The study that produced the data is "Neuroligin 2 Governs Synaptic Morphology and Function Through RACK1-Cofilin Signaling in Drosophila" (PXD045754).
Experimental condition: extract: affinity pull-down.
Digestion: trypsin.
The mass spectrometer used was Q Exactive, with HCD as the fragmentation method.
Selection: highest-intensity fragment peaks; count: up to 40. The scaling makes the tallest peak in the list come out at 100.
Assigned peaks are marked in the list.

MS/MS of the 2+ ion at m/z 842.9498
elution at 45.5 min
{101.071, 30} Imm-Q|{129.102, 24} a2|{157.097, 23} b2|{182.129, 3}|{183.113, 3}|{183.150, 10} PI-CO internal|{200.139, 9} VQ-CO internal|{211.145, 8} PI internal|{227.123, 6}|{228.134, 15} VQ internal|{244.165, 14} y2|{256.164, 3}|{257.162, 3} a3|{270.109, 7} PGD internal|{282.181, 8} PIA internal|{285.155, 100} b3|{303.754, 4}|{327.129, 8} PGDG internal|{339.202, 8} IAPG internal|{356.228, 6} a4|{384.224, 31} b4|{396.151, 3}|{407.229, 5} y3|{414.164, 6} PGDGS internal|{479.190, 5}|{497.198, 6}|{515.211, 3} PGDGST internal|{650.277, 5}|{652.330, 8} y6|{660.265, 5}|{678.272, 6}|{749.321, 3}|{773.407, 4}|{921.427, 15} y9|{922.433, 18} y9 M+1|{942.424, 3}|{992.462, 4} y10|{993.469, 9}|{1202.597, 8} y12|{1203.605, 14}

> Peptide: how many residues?
The peptide is 17 residues long.

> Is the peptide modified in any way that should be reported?
No modifications to list.

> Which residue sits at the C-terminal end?
Lysine, K.

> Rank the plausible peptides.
{"GVQVVPIAPGDGSTYPK": "confident, 99%"}

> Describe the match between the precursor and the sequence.
m/z calculated: 842.9489. Resulting error: +1.1 ppm.